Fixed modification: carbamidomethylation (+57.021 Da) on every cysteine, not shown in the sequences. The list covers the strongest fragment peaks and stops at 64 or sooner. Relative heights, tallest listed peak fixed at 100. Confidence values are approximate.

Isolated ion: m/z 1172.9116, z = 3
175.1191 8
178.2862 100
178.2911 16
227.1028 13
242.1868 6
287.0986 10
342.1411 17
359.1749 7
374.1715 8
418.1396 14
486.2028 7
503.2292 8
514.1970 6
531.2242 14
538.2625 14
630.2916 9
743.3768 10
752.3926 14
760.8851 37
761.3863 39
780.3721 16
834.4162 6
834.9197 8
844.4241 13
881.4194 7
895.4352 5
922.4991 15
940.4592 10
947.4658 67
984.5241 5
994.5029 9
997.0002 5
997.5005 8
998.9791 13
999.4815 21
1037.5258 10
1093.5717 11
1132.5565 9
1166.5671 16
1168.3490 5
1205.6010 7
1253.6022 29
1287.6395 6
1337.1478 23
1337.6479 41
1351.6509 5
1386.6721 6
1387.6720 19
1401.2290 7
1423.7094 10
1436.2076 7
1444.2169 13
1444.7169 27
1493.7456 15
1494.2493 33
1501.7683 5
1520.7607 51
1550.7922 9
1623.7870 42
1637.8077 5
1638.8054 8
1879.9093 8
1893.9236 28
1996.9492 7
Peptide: no peptide assigned

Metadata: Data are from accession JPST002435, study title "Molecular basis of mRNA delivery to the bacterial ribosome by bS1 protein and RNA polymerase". Sample organism: Escherichia coli. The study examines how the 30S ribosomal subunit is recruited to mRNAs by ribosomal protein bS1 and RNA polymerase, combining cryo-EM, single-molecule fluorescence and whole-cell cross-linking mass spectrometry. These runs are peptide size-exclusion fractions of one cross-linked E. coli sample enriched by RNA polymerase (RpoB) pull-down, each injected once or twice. Sample conditions: fraction: peptide SEC fraction 5. Peptides were generated by digestion with trypsin. Spectra were acquired by HCD fragmentation; the instrument was Orbitrap Fusion Lumos.